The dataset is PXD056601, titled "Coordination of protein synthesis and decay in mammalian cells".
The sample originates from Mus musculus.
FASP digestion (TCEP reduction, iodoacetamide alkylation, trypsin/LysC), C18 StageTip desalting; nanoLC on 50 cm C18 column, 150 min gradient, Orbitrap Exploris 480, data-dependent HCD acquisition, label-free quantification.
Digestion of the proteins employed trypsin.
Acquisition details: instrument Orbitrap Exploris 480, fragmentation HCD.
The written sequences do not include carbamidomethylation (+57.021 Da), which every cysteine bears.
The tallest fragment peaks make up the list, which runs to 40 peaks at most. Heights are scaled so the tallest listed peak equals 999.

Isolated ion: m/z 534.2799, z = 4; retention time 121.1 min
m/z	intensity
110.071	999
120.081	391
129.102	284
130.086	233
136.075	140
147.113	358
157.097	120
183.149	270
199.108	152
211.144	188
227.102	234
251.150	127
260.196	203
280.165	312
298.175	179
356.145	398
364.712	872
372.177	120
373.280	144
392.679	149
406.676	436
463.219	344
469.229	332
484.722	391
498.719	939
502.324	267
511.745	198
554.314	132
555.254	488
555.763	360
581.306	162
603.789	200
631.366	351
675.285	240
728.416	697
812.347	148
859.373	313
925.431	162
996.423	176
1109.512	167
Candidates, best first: {"SPHNFEFHLPLSPEELLK": 0.99}
Elemental formula: C100H148N24O28; Calculated mass: 2133.0895 Da; Share of listed intensity explained: 77%; Bond coverage: 10 of 17; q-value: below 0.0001; Taxon: Mus musculus
Peak identities:
  110.071 imm. H
  498.719 b8(2+)
  364.712 y6(2+)
  728.416 y6
  555.254 b9(2+)
  356.145 PEE internal
  120.081 imm. F
  147.113 y1
  631.366 y5
  469.229 PEEL internal
  859.373 b7
  280.165 PLS-H2O internal
  129.102 y1-H2O
  183.149 LP-CO internal
  502.324 y4
  227.102 PE internal
  130.086 y1-NH3
  260.196 y2
  603.789 b10(2+)
  211.144 LP internal
  298.175 PLS internal
  996.423 b8
  1109.512 b9
  199.108 PE-CO internal
  373.280 y3
  251.150 HL internal
  372.177 EEL internal
  157.097 a2